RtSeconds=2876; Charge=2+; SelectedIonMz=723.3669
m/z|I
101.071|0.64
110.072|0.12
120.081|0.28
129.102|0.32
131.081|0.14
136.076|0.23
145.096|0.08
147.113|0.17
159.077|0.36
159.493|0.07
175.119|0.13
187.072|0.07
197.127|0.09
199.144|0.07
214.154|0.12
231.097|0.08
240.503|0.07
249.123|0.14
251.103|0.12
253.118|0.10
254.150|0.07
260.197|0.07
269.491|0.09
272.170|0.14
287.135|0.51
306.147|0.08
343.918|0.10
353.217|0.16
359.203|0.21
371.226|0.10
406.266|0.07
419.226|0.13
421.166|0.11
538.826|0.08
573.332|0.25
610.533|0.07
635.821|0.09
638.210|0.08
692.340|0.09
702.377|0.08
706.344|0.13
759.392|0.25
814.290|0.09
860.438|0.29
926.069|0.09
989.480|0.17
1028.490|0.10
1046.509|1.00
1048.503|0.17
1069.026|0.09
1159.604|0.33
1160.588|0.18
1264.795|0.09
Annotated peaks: imm(Q) at 101.071 | a2 at 131.081 | b2 at 159.077 | y1 at 175.119 | internal-GQ(+0.98) at 187.072 | internal-Q(+0.98)T at 231.097 | y2 at 272.170 | b3 at 287.135 | y3 at 359.203 | y5 at 573.332 | y12-NH3^2+ at 635.821 | y6 at 702.377 | y7 at 759.392 | y8 at 860.438 | y9 at 989.480 | y10-H2O at 1028.490 | y10 at 1046.509 | y11 at 1159.604
Interpretation: SAQIGQ(+0.98)TGETISPR (confidence 99%)
Modifications: deamidation on Q6; Theoretical neutral mass: 1444.7158 Da; Precursor mass error: +2.4 ppm; Bonds covered: 11 of 13; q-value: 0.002; Observed mass: 1444.719 Da; Residues the ladder does not order: S1-A2, T10-I11

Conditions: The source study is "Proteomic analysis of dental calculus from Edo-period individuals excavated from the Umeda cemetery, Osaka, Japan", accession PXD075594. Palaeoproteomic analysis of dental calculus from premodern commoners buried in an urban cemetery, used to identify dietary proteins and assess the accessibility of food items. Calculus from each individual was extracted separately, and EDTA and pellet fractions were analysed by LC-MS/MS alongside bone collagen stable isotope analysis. Conditions of this sample: organism: Homo sapiens; material: dental calculus (archaeological). The digest was prepared with trypsin. Run on Q Exactive Plus, fragmented with HCD.